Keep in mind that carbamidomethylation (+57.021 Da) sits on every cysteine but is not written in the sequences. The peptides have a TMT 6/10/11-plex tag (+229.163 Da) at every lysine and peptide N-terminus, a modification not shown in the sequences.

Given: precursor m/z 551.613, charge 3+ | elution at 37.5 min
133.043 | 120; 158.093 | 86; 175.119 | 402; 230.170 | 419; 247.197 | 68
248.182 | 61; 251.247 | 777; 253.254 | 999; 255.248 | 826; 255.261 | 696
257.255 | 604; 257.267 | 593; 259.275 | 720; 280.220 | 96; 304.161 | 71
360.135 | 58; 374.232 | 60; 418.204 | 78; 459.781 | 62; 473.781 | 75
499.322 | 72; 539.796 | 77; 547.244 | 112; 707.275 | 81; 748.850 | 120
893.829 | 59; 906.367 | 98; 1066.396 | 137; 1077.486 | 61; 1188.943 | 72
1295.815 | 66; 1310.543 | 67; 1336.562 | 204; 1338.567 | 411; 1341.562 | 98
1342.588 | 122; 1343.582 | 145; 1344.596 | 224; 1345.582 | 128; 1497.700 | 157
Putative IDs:
- KCAQCENER - good
Explained intensity: 19% | Neutral mass: 1651.817 Da
Ion assignments:
* 230.170 = cleaved tag
* 175.119 = y1
* 1066.396 = y8
* 133.043 = C(cam) immonium
* 547.244 = y4
* 906.367 = y7
* 158.093 = y1-NH3
* 707.275 = y5
* 418.204 = y3
* 473.781 = b4++
* 304.161 = y2
* 374.232 = b2++

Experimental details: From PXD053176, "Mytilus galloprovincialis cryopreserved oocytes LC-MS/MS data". Organism of origin: Mytilus galloprovincialis. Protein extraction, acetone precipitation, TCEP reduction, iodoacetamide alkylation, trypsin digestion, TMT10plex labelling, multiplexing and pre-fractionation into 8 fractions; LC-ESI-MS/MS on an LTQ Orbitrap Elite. Sample details: material: oocytes; multiplexed conditions: seawater control, DMSO 1.5 M, ethylene glycol 1.5 M, each cryoprotectant with flash freezing or monitored slow freezing; fraction: 4. Proteolytic enzyme: trypsin. MS instrument: LTQ Orbitrap Elite.